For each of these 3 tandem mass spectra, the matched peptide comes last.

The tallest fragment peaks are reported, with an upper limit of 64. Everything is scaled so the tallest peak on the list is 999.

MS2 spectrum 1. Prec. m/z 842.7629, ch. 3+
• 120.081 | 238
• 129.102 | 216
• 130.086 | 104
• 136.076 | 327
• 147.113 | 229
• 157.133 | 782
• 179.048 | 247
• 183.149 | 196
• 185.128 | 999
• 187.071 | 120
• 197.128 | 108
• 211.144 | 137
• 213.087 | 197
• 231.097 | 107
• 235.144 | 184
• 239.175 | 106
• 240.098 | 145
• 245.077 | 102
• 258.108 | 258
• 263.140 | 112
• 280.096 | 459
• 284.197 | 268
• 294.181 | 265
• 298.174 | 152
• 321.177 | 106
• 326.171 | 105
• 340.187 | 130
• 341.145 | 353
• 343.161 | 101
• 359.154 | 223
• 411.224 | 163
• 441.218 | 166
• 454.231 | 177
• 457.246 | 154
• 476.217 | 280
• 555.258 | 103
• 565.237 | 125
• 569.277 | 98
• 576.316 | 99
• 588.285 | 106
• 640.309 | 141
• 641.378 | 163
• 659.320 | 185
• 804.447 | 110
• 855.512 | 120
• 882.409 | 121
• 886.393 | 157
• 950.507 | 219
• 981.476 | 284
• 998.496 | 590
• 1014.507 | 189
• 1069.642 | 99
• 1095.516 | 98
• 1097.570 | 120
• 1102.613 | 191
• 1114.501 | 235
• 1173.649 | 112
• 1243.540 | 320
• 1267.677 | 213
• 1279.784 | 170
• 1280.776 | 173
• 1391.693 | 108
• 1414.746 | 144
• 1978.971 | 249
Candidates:
1) ALVYTPSNEHFGIVPLEAMYFK, confident, 99%
Precursor error: +0.2 ppm
Residues the ladder does not order: A1-L2, Y4-T5, P6-H10, G12-I13, P15-E17
What each peak is: 120.081 = imm F; 129.102 = y1-H2O; 130.086 = y1-NH3; 136.076 = imm Y; 147.113 = y1; 157.133 = a2; 183.149 = PL-CO internal; 185.128 = b2; 197.128 = VP internal; 211.144 = PL internal; 235.144 = VY-CO internal; 263.140 = VY internal; 284.197 = b3; 294.181 = y2; 340.187 = PLE internal; 411.224 = PLEA internal; 457.246 = y3; 565.237 = PSNEH internal; 588.285 = y4; 659.320 = y5; 981.476 = y8-NH3; 998.496 = y8; 1095.516 = b10-NH3; 1097.570 = y9; 1267.677 = y11; 1414.746 = y12; 1978.971 = y17

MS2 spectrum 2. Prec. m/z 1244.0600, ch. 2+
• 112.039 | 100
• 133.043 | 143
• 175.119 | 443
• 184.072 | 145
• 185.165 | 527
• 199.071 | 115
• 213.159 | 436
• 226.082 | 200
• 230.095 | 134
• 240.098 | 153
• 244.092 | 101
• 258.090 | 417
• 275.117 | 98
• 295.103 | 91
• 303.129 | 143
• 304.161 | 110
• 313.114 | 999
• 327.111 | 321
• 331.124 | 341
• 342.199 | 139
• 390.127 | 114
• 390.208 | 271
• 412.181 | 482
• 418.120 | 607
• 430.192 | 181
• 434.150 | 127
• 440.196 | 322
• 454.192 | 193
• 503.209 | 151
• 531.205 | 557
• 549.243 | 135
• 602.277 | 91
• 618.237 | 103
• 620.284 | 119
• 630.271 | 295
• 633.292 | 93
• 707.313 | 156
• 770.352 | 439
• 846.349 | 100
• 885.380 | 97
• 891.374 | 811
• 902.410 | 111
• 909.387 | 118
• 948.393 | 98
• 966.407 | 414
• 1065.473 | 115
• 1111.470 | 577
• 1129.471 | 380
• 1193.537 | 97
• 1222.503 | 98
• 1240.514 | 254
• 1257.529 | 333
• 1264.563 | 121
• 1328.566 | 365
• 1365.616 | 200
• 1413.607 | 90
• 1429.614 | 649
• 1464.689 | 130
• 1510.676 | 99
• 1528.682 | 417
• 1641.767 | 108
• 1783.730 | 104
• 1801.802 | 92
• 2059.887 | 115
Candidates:
1) LVESPC[Carbamidomethyl]C[Carbamidomethyl]IVTAQYGW[Oxidation]SANMER, confident, 98%
Precursor error: +1.0 ppm
Residues the ladder does not order: L1-V2, S4-C6, N18-M19
What each peak is: 133.043 = imm C(cam); 175.119 = y1; 185.165 = a2; 213.159 = b2; 230.095 = PC[Carbamidomethyl]-CO internal; 258.090 = PC[Carbamidomethyl] internal; 304.161 = y2; 342.199 = b3; 418.120 = PC[Carbamidomethyl]C[Carbamidomethyl] internal; 434.150 = C[Carbamidomethyl]C[Carbamidomethyl]I internal; 531.205 = PC[Carbamidomethyl]C[Carbamidomethyl]I internal; 549.243 = y4; 620.284 = y5; 630.271 = PC[Carbamidomethyl]C[Carbamidomethyl]IV internal; 707.313 = y6; 846.349 = b7; 891.374 = y7-H2O; 909.387 = y7; 948.393 = y8-H2O; 966.407 = y8; 1111.470 = y9-H2O; 1129.471 = y9; 1240.514 = y10-NH3; 1257.529 = y10; 1328.566 = y11; 1429.614 = y12; 1510.676 = y13-H2O; 1528.682 = y13; 1641.767 = y14; 1801.802 = y15

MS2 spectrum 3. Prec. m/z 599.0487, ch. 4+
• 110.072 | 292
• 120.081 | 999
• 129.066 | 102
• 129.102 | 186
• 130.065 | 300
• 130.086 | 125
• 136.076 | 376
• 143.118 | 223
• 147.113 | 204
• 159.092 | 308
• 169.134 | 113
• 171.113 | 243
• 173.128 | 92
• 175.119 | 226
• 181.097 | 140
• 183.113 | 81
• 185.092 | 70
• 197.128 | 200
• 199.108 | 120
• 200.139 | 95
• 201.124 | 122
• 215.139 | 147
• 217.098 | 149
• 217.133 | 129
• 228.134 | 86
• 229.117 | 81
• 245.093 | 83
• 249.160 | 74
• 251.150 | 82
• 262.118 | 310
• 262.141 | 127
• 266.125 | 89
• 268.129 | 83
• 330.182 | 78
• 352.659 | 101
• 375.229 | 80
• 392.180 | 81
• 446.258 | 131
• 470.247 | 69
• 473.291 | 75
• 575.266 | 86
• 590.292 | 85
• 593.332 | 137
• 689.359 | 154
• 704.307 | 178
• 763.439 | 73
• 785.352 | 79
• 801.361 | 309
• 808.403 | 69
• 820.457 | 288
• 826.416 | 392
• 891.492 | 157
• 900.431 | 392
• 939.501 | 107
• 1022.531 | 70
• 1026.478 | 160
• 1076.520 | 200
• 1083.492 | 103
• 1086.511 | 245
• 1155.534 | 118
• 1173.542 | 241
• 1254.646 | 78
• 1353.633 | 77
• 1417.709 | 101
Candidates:
1) HQHTAEPVWSPTMAGGLFAIDK, confident, 99%
Precursor error: +1.0 ppm
Residues the ladder does not order: H1-Q2, H3-A5, P11-T12, G16-L17
What each peak is: 110.072 = imm H; 120.081 = imm F; 129.066 = AG internal; 129.102 = y1-H2O; 130.086 = y1-NH3; 143.118 = GL-CO internal; 147.113 = y1; 159.092 = imm W; 169.134 = PV-CO internal; 171.113 = GL internal; 181.097 = PT-H2O internal; 185.092 = SP internal; 197.128 = PV internal; 199.108 = PT internal; 201.124 = ID-CO internal; 228.134 = GGL internal; 229.117 = ID internal; 262.141 = y2; 266.125 = b2; 352.659 = b6++; 375.229 = y3; 392.180 = b7-H2O++; 446.258 = y4; 575.266 = b5; 593.332 = y5; 704.307 = b6; 763.439 = y7; 801.361 = b7; 820.457 = y8; 891.492 = y9; 900.431 = b8; 1022.531 = y10; 1086.511 = b9; 1155.534 = b10-H2O; 1173.542 = b10; 1353.633 = b12-H2O

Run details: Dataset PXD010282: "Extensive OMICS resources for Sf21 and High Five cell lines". Species in the dataset: Spodoptera frugiperda and Trichoplusia ni. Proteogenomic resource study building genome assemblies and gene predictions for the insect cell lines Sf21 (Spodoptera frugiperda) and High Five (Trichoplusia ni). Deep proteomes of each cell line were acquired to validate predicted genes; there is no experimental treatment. The digestion used trypsin. Fragments with a clear isotope pattern were recalculated as singly charged ions.